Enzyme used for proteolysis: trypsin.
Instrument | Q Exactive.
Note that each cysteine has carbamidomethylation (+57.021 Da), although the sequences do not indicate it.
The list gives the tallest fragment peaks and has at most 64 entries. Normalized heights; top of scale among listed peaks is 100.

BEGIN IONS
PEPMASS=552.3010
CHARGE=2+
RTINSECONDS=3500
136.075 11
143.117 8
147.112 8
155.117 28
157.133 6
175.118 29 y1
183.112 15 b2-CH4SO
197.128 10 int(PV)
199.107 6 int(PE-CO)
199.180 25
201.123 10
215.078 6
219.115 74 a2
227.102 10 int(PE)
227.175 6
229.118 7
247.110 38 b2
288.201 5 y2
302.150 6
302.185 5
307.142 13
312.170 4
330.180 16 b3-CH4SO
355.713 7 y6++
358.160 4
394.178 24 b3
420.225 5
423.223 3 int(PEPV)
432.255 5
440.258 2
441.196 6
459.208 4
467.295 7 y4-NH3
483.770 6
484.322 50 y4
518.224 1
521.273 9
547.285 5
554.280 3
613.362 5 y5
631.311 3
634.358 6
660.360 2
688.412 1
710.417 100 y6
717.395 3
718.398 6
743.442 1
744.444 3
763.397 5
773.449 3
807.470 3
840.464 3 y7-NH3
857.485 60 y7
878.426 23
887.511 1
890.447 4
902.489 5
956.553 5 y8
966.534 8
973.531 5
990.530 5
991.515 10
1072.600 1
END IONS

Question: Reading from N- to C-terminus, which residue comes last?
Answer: Arginine [R].

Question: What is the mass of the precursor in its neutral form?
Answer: Evaluating 2 × (m/z − 1.00728) gives 1102.587 Da.

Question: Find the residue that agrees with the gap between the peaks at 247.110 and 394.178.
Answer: The match is phenylalanine (F): gap 147.068, residue mass 147.068.

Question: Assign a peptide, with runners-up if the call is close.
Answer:
1. M(+15.99)VFPEPVIR - firm, 99%